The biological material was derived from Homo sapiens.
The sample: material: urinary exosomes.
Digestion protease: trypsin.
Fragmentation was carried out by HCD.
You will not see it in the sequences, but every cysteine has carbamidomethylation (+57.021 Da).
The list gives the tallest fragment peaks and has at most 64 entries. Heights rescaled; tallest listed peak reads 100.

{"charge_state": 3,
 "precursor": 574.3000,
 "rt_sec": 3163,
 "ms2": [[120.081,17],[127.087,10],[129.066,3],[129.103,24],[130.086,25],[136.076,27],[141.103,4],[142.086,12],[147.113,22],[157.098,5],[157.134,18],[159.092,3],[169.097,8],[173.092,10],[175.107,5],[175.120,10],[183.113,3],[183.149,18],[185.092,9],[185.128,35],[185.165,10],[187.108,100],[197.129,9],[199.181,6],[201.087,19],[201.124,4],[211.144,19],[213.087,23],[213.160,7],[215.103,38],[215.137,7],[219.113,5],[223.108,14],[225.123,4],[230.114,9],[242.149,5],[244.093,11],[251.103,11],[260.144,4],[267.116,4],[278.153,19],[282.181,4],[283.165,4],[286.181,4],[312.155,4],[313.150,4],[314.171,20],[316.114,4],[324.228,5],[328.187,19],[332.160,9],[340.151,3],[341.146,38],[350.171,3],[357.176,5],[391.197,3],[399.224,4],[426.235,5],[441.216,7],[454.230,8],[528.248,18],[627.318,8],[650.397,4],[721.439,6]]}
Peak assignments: y1 at 147.113 | y2 at 278.153 | y3 at 441.216 | y4 at 528.248 | y5 at 627.318 | b2 at 215.103 | b3 at 328.187 | b4 at 399.224 | y1-H2O at 129.103 | y1-NH3 at 130.086 | y2-H2O at 260.144 | a2 at 187.108 | internal LAE at 314.171 | internal VSY-H2O at 332.160 | internal PDQ at 341.146 | internal VSY at 350.171 | internal DQL at 357.176 | internal IPDQ at 454.230 | immonium Y at 136.076
Likeliest peptide: DVLAEIPDQLVSYMK
Estimated probability: 0.99
Lower-ranked matches: none found
Calculated mass: 1719.8753 Da
Precursor error: +1.7 ppm
Matched intensity: 51%
Bonds covered: 8 of 14
Protein: Copine-5 (CPNE5, Q9HCH3)
Neutral mass: 1719.878 Da
Order taken from the database: D1-V2, E5-L10